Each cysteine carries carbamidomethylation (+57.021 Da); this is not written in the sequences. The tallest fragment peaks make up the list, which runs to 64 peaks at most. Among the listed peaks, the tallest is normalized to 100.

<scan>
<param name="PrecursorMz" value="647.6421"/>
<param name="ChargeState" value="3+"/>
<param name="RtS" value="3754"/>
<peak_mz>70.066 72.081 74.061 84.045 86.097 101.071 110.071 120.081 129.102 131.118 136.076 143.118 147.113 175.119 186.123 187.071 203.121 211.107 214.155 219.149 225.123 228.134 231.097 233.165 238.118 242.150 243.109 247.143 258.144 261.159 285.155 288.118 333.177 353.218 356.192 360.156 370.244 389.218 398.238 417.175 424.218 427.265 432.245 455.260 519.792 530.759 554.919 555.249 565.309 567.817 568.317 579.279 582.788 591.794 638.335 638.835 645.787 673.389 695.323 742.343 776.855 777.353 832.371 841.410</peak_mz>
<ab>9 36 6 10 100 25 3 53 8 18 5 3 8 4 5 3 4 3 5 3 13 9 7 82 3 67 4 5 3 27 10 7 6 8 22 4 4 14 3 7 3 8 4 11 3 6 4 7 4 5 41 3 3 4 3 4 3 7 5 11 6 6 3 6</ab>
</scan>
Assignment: FLQYVDDHKDDYINR (0.99)
Elemental formula: C87H125N23O28 | Cleavages seen: 7 of 14 | Source protein: Glutamate carboxypeptidase (CNAG_00176, J9VDE9) | Location: 6-20 | Species: Cryptococcus neoformans
Marked peaks:
- 175.119: y1
- 565.309: y4
- 530.759: y8^2
- 645.787: y10^2
- 695.323: y11^2
- 776.855: y12^2
- 261.159: b2
- 389.218: b3
- 777.353: y6-18
- 832.371: y13-17^2
- 233.165: a2
- 228.134: internal-IN
- 72.081: Imm-V
- 84.045: Imm-Q-17
- 86.097: Imm-L/I
- 101.071: Imm-Q
- 110.071: Imm-H
- 120.081: Imm-F
- 136.076: Imm-Y
Likely also present: IQNVVYM(+15.99)VGEK, charge 2, m/z 648.34; its peaks: y1 147.113, b2 242.150, y3 333.177, b3 356.192, y4 432.245, b4 455.260, y5 579.279, y6 742.343, y7 841.410

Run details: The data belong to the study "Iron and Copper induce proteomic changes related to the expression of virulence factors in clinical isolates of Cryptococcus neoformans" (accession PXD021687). Organism(s): Cryptococcus neoformans VNI. Sample conditions: strain: clinical isolate 2807 (VNI); material: cytoplasmic protein extract of yeast cells; medium: minimal medium. Protein digestion was performed with trypsin. Instrument | Q Exactive HF.